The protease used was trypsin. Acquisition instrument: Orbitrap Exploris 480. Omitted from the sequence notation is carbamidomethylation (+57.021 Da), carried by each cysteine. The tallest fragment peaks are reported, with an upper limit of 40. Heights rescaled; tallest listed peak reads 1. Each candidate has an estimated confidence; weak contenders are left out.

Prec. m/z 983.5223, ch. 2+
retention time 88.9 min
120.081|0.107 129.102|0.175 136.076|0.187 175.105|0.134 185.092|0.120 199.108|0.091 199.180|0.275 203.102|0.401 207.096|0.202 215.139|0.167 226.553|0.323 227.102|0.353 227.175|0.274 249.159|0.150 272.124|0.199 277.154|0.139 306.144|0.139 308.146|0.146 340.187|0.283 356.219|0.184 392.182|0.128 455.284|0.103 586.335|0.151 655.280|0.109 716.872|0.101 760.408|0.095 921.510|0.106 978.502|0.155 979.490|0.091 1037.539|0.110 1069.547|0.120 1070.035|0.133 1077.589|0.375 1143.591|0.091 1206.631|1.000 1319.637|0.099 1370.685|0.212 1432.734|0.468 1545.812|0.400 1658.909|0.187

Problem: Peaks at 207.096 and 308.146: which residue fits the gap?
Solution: A difference of 101.050 is observed; it matches threonine (T), residue mass 101.048.

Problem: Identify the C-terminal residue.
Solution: S, serine.

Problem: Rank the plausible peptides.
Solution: LLEVLSEHGVEPELITTS
Certainty: 99%
Could also be: none in contention

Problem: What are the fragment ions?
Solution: 207.096 is y(2) | 308.146 is y(3) | 760.408 is y(7) | 227.175 is b(2) | 356.219 is b(3) | 455.284 is b(4) | 921.510 is b(8) | 1077.589 is b(10) | 1206.631 is b(11) | 1432.734 is b(13) | 716.872 is b(13) 2+ | 1545.812 is b(14) | 1658.909 is b(15) | 199.180 is a(2) | 185.092 is internal TT-H2O | 199.108 is internal EP-CO | 203.102 is internal TT | 215.139 is internal IT | 227.102 is internal EP | 340.187 is internal PEL

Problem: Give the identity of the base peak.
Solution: m/z 1206.631, ion b(11), the first 11 residues (LLEVLSEHGVE), charge 1+.